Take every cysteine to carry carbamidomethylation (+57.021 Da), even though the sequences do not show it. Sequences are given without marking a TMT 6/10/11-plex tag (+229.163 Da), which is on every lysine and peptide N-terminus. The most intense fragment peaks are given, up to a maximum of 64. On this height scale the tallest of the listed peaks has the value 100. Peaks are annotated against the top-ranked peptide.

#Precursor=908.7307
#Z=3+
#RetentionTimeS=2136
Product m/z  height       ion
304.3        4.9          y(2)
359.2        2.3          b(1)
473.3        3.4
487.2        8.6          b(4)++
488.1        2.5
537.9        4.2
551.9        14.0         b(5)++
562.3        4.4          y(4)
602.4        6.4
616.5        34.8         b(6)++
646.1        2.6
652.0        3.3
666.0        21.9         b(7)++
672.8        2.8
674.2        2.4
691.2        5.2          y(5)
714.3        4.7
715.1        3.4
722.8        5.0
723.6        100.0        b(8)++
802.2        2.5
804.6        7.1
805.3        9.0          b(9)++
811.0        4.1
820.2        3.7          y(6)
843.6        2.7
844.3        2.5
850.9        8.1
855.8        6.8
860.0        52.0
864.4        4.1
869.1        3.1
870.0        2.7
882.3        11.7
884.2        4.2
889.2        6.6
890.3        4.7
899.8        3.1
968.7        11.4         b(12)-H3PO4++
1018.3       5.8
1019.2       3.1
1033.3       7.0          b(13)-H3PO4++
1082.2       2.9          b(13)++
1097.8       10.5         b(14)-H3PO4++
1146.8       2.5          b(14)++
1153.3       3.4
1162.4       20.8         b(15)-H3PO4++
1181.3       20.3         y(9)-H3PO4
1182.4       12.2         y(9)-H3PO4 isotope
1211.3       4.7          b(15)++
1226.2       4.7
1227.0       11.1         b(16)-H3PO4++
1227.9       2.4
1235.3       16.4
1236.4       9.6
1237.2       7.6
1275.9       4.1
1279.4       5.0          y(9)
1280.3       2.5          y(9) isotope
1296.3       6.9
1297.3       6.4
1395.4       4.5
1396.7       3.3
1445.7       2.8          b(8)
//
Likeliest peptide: EKQEEEVDYES(ph)EEEEER
Confidence in the match: secure
Next best: -
Modified residues: phosphorylation on S11 | Formula: C104[13C]8H173N24[15N]2O50P | Neutral mass: 2723.170 Da | Stretches of unproven order: K2-E4, E10-S11, E16-R17

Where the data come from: Sample: Homo sapiens. The study examines how short (3 h) amino acid withdrawal remodels the phosphoproteome of cytosolic and nuclear fractions of HEK293T cells. Fractionated samples from fed and starved cells were combined by TMT labelling, enriched for phosphopeptides and split into high-pH fractions. Sample details: strain: HEK293T; material: cells; extract: phosphopeptide enrichment (Fe-NTA); fraction: 1. Proteins were subjected to digestion with trypsin. Peptides were fragmented with CID and the spectra were recorded on Orbitrap Fusion Lumos. Fragment masses are of low resolution, good to about 0.5 m/z.